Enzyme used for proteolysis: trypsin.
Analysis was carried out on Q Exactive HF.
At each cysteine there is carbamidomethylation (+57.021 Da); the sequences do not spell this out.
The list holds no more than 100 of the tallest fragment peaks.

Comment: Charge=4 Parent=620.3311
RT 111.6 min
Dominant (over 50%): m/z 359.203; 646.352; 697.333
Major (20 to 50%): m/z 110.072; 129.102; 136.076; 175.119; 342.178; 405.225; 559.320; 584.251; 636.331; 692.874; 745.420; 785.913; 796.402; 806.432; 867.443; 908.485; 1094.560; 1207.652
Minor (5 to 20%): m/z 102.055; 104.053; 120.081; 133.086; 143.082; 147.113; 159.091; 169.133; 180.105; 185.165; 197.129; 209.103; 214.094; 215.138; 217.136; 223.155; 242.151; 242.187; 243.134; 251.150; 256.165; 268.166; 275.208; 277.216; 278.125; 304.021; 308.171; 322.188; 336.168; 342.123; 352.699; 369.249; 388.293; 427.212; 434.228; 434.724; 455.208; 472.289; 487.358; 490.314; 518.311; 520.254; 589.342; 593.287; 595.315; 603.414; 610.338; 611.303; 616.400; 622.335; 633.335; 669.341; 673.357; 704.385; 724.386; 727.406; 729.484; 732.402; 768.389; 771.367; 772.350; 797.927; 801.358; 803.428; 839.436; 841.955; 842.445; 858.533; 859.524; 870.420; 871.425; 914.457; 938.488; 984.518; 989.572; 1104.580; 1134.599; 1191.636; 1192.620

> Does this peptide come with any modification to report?
Yes, oxidation on M1.

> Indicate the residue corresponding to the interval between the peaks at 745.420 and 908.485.
A difference of 163.065 is observed; it matches tyrosine (Y), residue mass 163.063.

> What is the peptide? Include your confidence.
{"M(ox)GHIELVAPVAHIWYVSSLPSR": "99%"}

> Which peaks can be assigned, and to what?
[(646.352, "y(6)+"), (359.203, "y(3)+"), (697.333, "b(6)+"), (1094.560, "y(9)+"), (867.443, "b(8)+"), (110.072, "imm. H"), (559.320, "y(5)+"), (796.402, "b(7)+"), (636.331, "b(12)++"), (136.076, "imm. Y"), (584.251, "b(5)+"), (692.874, "b(13)++"), (175.119, "y(1)+"), (745.420, "y(7)+"), (908.485, "y(8)+"), (1207.652, "y(10)+"), (405.225, "internal PVAH"), (806.432, "y(14)++"), (785.913, "b(14)++"), (342.178, "y(3)-NH3+"), (518.311, "internal PVAHI"), (1134.599, "b(11)+"), (472.289, "y(4)+"), (169.133, "internal PV-CO"), (251.150, "internal HI"), (104.053, "imm. M"), (704.385, "internal PVAHIW"), (342.123, "b(3)+"), (427.212, "a(4)+"), (455.208, "b(4)+"), (209.103, "internal AH"), (159.091, "imm. W"), (197.129, "internal PV"), (180.105, "y(3)++"), (102.055, "imm. E"), (669.341, "a(6)+"), (223.155, "internal HI-CO"), (322.188, "internal AHI"), (633.335, "b(6)-CH4SO+"), (268.166, "internal VAP"), (215.138, "internal IE-CO"), (243.134, "internal IE"), (520.254, "b(5)-CH4SO+"), (732.402, "b(7)-CH4SO+"), (308.171, "internal GHI"), (841.955, "y(15)++"), (278.125, "b(3)-CH4SO+"), (727.406, "y(7)-H2O+"), (797.927, "y(14)-NH3++")]

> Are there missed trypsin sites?
There are none.